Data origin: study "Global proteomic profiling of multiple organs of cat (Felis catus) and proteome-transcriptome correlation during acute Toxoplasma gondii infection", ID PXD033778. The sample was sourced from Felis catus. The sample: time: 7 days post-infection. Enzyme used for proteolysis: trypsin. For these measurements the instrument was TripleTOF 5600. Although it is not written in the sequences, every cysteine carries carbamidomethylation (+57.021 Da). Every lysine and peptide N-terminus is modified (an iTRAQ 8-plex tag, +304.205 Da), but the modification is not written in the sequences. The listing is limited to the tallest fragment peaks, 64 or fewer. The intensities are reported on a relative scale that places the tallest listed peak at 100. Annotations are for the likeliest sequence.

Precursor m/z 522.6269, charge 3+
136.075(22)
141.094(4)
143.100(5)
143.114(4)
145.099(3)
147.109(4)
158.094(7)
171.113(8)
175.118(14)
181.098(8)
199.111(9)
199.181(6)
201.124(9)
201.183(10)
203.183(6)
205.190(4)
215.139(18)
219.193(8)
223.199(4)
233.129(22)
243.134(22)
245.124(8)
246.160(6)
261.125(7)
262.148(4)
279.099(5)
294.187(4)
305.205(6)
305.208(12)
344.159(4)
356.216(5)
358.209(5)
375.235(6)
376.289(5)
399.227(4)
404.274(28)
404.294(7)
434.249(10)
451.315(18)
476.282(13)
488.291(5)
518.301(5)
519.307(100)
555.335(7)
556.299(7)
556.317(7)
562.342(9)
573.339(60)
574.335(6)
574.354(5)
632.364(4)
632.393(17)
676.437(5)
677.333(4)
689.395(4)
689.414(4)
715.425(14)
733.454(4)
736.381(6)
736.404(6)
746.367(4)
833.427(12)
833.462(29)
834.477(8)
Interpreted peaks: 175.12 = y1, 262.15 = y2, 375.24 = y3, 476.28 = y4, 573.34 = y5, 736.40 = y6, 833.46 = y7, 404.27 = b1, 519.31 = b2, 632.39 = b3, 733.45 = b4, 158.09 = y1-NH3, 245.12 = y2-NH3, 358.21 = y3-NH3, 555.34 = y5-H2O, 556.32 = y5-NH3, 715.43 = b4-H2O, 376.29 = a1, 201.12 = int IS, 215.14 = int LT, 233.13 = int PY-CO, 261.13 = int PY, 399.23 = int PTIS, 136.08 = imm Y
Peptide call: VDLTPYPTISR
Probability: 99%
Could also be: none found
Formula: C64[13C]7H116N17[15N]O21; Mass error: -11.4 ppm; Explained intensity: 61%; Bonds covered: 10 of 10; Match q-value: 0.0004; Source protein: maleylacetoacetate isomerase (GSTZ1, A0ABI7ZPM4); Position in protein: 185-195; Order not fixed by the main ion series: none